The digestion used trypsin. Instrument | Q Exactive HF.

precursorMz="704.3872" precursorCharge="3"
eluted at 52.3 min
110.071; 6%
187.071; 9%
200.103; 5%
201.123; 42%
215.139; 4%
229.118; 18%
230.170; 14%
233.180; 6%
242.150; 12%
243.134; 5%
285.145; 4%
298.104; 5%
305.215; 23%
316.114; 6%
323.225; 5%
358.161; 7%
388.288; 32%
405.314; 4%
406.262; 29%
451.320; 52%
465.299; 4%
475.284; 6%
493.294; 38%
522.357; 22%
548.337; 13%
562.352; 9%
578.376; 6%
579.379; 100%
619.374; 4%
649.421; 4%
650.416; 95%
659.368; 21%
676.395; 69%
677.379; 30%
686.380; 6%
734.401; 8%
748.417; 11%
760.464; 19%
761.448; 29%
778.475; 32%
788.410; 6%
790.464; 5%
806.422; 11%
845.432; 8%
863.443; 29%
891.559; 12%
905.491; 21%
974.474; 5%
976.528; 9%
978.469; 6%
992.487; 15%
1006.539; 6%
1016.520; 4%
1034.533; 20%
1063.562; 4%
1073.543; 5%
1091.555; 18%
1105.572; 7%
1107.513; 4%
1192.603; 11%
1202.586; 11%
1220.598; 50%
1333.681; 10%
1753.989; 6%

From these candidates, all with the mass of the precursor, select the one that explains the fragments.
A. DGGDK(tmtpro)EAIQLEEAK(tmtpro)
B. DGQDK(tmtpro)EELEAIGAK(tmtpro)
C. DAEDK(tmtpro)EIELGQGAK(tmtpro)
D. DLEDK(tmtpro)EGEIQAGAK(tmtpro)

Option D. Matched b and y ion counts: 2 for A, 3 for B, 8 for C and 14 for D.

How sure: 98%
Matched peaks: internal-EG = 187.07 | internal-QA = 200.10 | a2 = 201.12 | internal-LE-28 = 215.14 | b2 = 229.12 | internal-IQ = 242.15 | internal-LE = 243.13 | internal-EGE-18 = 298.10 | tag ion = 305.22 | internal-EGE = 316.11 | b3 = 358.16 | y1 = 451.32 | y2 = 522.36 | internal-DK(tmtpro) = 548.34 | y3-17 = 562.35 | y3 = 579.38 | internal-K(tmtpro)EG = 619.37 | y4 = 650.42 | internal-EDK(tmtpro)-18 = 659.37 | internal-EDK(tmtpro) = 677.38 | internal-DK(tmtpro)EG = 734.40 | internal-K(tmtpro)EGE = 748.42 | y5-17 = 761.45 | y5 = 778.48 | internal-LEDK(tmtpro) = 790.46 | internal-EDK(tmtpro)E = 806.42 | y6 = 891.56 | b5 = 905.49 | a6 = 1006.54 | b6-18 = 1016.52 | b6 = 1034.53 | a7 = 1063.56 | b7-18 = 1073.54 | b7 = 1091.56 | a8 = 1192.60 | b8-18 = 1202.59 | b8 = 1220.60 | b9 = 1333.68 | y11 = 1753.99